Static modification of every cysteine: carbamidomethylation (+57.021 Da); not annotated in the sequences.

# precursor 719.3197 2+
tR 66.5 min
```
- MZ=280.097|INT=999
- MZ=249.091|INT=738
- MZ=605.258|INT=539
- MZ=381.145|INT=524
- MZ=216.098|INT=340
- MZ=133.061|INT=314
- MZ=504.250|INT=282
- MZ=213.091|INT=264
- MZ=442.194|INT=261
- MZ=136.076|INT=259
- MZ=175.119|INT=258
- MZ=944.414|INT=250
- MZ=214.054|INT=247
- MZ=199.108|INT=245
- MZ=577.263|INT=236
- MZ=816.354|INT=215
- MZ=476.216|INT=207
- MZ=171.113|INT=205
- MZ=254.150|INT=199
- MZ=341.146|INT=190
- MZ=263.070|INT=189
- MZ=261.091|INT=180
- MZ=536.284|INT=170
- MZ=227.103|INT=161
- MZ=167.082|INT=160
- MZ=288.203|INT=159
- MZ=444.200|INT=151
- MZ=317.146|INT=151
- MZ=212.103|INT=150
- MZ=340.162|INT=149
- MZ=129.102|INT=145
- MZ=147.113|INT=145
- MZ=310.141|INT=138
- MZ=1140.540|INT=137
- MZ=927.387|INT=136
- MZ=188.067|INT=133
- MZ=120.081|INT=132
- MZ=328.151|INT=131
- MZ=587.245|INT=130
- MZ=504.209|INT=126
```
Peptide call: TPENYPNAGLTM(ox)N [high, 99%]
Calculated mass: 1436.6242 Da
Source protein: Plasminogen (PLG, P00747)
Observed mass: 1436.625 Da
Peptide ends: one end was not made by the enzyme
Order taken from the database: T1-P2, P6-N7, A8-G9
Fragment annotation: 133.061 -> y1, 136.076 -> Imm-Y, 171.113 -> a2, 199.108 -> b2, 212.103 -> int(PN), 216.098 -> y2-CH4SO, 227.103 -> int(PE), 249.091 -> int(TM(ox)), 263.070 -> y2-NH3, 280.097 -> y2, 310.141 -> b3-H2O, 317.146 -> y3-CH4SO, 328.151 -> b3, 340.162 -> int(PNAG), 341.146 -> int(PEN), 381.145 -> y3, 442.194 -> b4, 476.216 -> y4-H2O, 504.209 -> int(PENY), 577.263 -> a5, 587.245 -> b5-H2O, 605.258 -> b5, 816.354 -> b7, 927.387 -> b9-NH3, 944.414 -> b9, 1140.540 -> b11-H2O

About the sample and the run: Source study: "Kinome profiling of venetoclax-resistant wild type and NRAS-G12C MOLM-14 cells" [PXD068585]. The material is from Homo sapiens. Recorded for this sample: strain: MOLM-14; material: cells; genotype: NRAS G12C; extract: multiplexed kinase inhibitor bead enrichment. For digestion, trypsin was used. The peptide ions were fragmented by HCD; the mass spectrometer was Q Exactive HF.